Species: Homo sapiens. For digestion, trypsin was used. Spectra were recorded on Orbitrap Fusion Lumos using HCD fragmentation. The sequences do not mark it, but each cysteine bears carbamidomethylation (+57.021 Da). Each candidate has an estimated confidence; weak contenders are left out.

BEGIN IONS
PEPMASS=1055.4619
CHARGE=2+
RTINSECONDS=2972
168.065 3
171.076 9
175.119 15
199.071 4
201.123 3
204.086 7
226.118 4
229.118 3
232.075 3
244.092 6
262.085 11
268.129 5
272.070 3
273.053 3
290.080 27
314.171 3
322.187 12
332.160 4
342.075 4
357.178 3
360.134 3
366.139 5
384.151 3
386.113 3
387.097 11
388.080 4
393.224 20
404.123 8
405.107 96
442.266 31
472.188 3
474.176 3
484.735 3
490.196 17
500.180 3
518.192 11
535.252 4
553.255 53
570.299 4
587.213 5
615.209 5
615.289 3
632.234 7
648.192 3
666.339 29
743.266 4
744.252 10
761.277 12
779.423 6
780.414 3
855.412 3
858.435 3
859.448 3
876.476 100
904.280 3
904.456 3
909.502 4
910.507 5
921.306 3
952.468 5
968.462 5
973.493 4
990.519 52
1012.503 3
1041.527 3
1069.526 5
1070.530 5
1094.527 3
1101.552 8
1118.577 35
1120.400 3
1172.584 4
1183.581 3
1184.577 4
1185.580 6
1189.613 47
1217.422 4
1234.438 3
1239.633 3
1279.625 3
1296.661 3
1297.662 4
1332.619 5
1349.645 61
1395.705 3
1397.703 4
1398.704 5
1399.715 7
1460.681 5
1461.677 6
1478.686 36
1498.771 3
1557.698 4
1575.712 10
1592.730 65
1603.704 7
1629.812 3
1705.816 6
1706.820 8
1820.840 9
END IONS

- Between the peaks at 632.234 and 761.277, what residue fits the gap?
  The spacing comes out at 129.043. That corresponds to glutamate (E), residue mass 129.043.

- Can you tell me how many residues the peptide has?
  17 residues.

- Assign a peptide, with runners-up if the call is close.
  - CEDINECAQNPLLCAFR, probability 99%

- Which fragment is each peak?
  876.476 y7, 405.107 b3, 1592.730 y13, 1349.645 y11, 553.255 y4, 990.519 y8, 1189.613 y10, 1478.686 y12, 1118.577 y9, 666.339 y5, 290.080 b2, 393.224 y3, 490.196 a4, 175.119 y1, 322.187 y2, 761.277 b6, 518.192 b4, 387.097 b3-H2O, 262.085 a2, 744.252 b6-NH3, 1575.712 y13-NH3, 1820.840 y15, 404.123 int NEC, 1101.552 y9-NH3, 1706.820 y14 13C, 632.234 b5, 1705.816 y14, 1461.677 y12-H2O 13C, 779.423 y6, 244.092 int NE, 1332.619 y11-NH3, 615.209 b5-NH3, 1460.681 y12-H2O, 1172.584 y10-NH3, 1217.422 b10-NH3, 743.266 b6-H2O, 973.493 y8-NH3, 500.180 b4-H2O, 272.070 b2-H2O, 859.448 y7-NH3, 474.176 int CAQN, 360.134 int CAQ, 1234.438 b10, 904.280 b7-NH3, 921.306 b7, 357.178 int INE, 201.123 int DI-CO, 1120.400 b9, 229.118 int DI, 386.113 int NEC-H2O, 232.075 int CA

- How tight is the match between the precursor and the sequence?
  A theoretical m/z of 1055.4612 puts the error at +0.7 ppm.

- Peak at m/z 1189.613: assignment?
  The signal at m/z 1189.613 corresponds to y10, namely the last 10 residues (AQNPLLCAFR), charge 1+.